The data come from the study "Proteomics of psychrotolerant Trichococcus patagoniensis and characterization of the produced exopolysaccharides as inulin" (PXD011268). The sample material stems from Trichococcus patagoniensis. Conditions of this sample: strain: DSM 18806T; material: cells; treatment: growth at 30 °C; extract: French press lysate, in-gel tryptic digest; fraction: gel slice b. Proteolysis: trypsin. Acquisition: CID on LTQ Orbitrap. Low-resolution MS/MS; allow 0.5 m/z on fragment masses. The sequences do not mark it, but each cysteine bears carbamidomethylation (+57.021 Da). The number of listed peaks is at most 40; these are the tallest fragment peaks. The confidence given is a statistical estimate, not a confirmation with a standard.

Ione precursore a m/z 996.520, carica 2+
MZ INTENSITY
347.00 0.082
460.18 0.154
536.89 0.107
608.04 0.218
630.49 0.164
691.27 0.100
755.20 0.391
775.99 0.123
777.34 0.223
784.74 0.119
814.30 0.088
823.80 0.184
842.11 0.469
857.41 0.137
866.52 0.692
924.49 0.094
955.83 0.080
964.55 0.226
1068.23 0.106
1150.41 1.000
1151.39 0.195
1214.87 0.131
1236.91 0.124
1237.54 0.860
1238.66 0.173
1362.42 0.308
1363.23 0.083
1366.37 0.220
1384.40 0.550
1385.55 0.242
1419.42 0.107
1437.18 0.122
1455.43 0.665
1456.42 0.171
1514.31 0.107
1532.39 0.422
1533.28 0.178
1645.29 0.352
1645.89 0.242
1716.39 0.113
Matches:
#1 IFYLAM(+15.99)SPEFFGIIAEK [near certain, 99%]
Modified residues: oxidation on M6; Elemental formula: C97H142N18O25S; Bonds covered: 12 of 16; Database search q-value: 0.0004; Source protein: Glucose-6-phosphate 1-dehydrogenase (zwf, A0A2T5ILC9); Measured neutral mass: 1991.025 Da
Fragment assignments: 347.00: y3; 460.18: y4; 536.89: b4; 608.04: b5; 755.20: b6; 775.99: y14-18^2+; 777.34: y7; 784.74: y14^2+; 814.30: a7; 842.11: b7; 857.41: y15-18^2+; 866.52: y15^2+; 924.49: y8; 1068.23: b9; 1150.41: y10; 1151.39: y10 isotope; 1237.54: y11; 1238.66: y11 isotope; 1362.42: b11; 1363.23: b11 isotope; 1366.37: y12-18; 1384.40: y12; 1385.55: y12 isotope; 1419.42: b12; 1455.43: y13; 1456.42: y13 isotope; 1532.39: b13; 1533.28: b13 isotope